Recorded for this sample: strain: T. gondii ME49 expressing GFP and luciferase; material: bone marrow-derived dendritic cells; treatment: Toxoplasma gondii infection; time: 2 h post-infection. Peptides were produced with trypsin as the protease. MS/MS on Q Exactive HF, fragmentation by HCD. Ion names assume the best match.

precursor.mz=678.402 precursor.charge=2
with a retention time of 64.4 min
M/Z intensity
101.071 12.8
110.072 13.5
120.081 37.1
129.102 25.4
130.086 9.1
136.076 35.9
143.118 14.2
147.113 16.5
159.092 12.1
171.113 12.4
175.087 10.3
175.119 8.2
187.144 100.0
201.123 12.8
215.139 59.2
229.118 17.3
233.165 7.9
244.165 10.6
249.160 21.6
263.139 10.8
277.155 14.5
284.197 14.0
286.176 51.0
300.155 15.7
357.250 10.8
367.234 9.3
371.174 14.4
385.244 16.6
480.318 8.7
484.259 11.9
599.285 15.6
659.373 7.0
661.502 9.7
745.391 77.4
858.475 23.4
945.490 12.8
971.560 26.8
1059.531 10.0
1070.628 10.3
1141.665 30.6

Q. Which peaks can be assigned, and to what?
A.
- 187.144: a2
- 745.391: y6
- 215.139: b2
- 286.176: b3
- 1141.665: y10
- 971.560: y8
- 129.102: y1-H2O
- 858.475: y7
- 229.118: LD internal
- 385.244: b4
- 147.113: y1
- 599.285: PC(+57.02)LLD internal
- 371.174: LPC(+57.02) internal
- 143.118: AV-CO internal
- 284.197: IAV internal
- 201.123: LD-CO internal
- 171.113: AV internal
- 484.259: LLPC(+57.02) internal
- 357.250: a4
- 1070.628: y9
- 367.234: b4-H2O
- 130.086: y1-NH3
- 480.318: b5-H2O

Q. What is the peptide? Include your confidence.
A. TIAVLLPC(+57.02)LLDK
Match confidence: 0.99

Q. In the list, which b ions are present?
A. b2, b3 and b4.

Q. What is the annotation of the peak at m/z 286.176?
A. m/z 286.176: b3, the first 3 residues (TIA), charge 1+.

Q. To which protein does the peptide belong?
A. Proteasome adapter and scaffold protein ECM29 (Ecpas, Q6PDI5), residues 1245 to 1256.

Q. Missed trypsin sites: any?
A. It has none.